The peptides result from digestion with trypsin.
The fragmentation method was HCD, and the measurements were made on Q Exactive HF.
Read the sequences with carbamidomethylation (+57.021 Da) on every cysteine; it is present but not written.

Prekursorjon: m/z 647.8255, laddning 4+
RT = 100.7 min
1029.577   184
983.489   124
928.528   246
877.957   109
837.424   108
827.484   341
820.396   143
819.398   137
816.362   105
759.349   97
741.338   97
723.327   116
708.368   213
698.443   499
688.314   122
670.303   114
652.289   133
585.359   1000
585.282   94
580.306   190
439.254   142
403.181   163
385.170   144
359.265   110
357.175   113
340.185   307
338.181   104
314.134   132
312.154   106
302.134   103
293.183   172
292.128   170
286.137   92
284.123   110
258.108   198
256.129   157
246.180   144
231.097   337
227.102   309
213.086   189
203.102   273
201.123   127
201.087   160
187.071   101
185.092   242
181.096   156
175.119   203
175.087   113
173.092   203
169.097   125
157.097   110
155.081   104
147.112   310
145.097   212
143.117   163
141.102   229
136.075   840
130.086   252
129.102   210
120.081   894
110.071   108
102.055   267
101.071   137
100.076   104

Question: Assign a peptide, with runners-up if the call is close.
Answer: ATTEVGEAPATTTEAETTELPEIVK
Conf.: 99%

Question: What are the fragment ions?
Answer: 585.359: y5, 698.443: y6, 827.484: y7, 147.112: y1, 340.185: int(ELP), 102.055: E immonium, 130.086: y1-NH3, 928.528: y8, 145.097: a2, 129.102: y1-H2O, 173.092: b2, 258.108: int(GEA), 1029.577: y9, 293.183: y5^2, 403.181: b4, 256.129: b3-H2O, 385.170: b4-H2O, 246.180: y2, 439.254: int(PEIV), 688.314: b7, 670.303: b7-H2O, 357.175: int(VGEA), 359.265: y3, 284.123: int(TEA-H2O), 155.081: b2-H2O, 302.134: int(TEA), 741.338: b8-H2O, 759.349: b8, 286.137: int(EVG)

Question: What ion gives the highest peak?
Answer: The peak at m/z 585.359 is y5: the last 5 residues (PEIVK), charge 1+.

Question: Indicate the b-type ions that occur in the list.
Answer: b2, b4, b7 and b8.